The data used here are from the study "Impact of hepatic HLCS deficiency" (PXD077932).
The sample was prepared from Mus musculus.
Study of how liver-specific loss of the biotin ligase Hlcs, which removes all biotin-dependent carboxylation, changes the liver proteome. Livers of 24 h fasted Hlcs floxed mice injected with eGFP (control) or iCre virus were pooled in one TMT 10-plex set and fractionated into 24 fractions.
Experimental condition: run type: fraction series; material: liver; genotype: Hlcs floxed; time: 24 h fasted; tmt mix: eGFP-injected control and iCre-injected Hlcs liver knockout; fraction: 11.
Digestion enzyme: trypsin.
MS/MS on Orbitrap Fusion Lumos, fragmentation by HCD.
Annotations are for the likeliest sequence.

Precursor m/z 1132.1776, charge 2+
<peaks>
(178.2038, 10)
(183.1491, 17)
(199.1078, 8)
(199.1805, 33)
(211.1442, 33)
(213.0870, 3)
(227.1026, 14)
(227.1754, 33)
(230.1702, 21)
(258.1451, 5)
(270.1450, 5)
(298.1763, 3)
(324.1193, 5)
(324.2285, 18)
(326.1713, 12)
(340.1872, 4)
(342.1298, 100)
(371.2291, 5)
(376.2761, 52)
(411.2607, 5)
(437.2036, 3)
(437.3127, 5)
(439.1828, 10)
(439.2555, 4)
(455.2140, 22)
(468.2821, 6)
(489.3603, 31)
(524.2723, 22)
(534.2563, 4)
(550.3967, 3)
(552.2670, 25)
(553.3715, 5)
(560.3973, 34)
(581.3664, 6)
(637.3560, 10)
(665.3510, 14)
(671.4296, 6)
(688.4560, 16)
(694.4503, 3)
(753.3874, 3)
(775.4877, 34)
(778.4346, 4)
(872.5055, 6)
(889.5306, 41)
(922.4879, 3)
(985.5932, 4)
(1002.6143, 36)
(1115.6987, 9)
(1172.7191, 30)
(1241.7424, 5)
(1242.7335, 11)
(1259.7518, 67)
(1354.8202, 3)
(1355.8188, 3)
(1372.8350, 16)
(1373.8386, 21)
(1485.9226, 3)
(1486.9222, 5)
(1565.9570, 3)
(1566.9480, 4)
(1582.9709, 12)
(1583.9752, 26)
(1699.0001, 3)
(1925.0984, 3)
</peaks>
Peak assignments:
y1 +K(tmt)	376.2761
y2 +L	489.3603
y3 +A	560.3973
y4 +Q	688.4560
y5 +S	775.4877
y6 +N	889.5306
y7 +L	1002.6143
y8 +L	1115.6987
y9 +G	1172.7191
y10 +S	1259.7518
y11 +I	1372.8350
y12 +L	1485.9226
y13 +P	1582.9709
b2 +LL	227.1754
b4 +LP	437.3127
b7 +EDP	778.4346
y4-NH3	671.4296
y6-NH3	872.5055
y7-NH3	985.5932
y10-H2O	1241.7424
y10-NH3	1242.7335
y11-H2O	1354.8202
y11-NH3	1355.8188
y13-NH3	1565.9570
a2	199.1805
internal-LP-CO	183.1491
internal-PE-CO	199.1078
internal-LP	211.1442
internal-DP	213.0870
internal-PE	227.1026
internal-ISG	258.1451
internal-PED-H2O	324.1193
internal-LLP	324.2285
internal-DPL	326.1713
internal-LPE	340.1872
internal-PED	342.1298
internal-LISG	371.2291
internal-PLIS	411.2607
internal-PEDP	439.1828
internal-DPLI	439.2555
internal-LPED	455.2140
internal-PLISG	468.2821
internal-PEDPL	552.2670
internal-PLISGL	581.3664
internal-PEDPLI	665.3510
whole tag	230.1702
y11 isotope	1373.8386
y12 isotope	1486.9222
y13-NH3 isotope	1566.9480
What it could be:
* LLLPEDPLISGLLNSQALK(tmt) (secure, 98%)
PTMs: a TMT 6/10/11-plex tag on K19
Elemental formula: C101[13C]4H180N23[15N]O30
Precursor error: +0.2 ppm
Cleavages seen: 15 of 18
Protein match: Fatty acid synthase (Fasn, P19096)
Position in protein: 1202-1220
Species: Mus musculus
Precursor neutral mass: 2262.341 Da
Order taken from the database: L3-P4, E5-D6